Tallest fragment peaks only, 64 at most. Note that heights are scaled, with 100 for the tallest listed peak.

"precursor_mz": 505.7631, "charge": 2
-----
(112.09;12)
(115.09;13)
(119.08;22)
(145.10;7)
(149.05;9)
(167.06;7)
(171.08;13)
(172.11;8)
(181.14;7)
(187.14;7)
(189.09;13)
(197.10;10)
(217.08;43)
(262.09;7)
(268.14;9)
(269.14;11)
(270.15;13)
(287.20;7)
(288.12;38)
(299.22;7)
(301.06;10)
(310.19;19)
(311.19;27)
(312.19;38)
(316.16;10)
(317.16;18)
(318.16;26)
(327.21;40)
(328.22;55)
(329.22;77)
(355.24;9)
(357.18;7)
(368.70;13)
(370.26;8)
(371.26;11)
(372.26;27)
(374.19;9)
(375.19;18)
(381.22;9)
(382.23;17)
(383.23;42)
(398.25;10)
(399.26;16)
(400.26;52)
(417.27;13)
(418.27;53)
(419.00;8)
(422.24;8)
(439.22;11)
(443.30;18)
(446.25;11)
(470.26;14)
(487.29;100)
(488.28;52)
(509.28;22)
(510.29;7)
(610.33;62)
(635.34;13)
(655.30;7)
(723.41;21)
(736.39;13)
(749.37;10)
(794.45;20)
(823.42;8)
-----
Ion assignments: 181.14 y1+ +R(+6), 422.24 y4+ +SPG, 509.28 y5+ +S, 610.33 y6+ +T, 723.41 y7+ +L, 794.45 y8+ +A, 217.08 b2+ +TD, 288.12 b3+ +A, 189.09 a2+
Best candidate: TDALTSSPGR(+6)
Chance of being right: 99%
Mods: a heavy SILAC label on R10 | Chemical formula: C34[13C]6H69N13O17 | Calculated mass: 1009.5136 Da | Mass error: -1.9 ppm | Intensity explained: 18% | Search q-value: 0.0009 | Protein match: DNA replication licensing factor MCM2 (MCM2, P49736) | Organism: Homo sapiens | Observed mass: 1009.512 Da

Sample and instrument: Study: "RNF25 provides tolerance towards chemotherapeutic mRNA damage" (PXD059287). The biological material was derived from Homo sapiens. Sample conditions: strain: HAP1; material: cells; dose: 5 µM; time: 4 hours; extract: diGly (ubiquitin remnant) peptide enrichment. Digest: trypsin. Instrument used: Q Exactive Plus. Fragmentation used: HCD.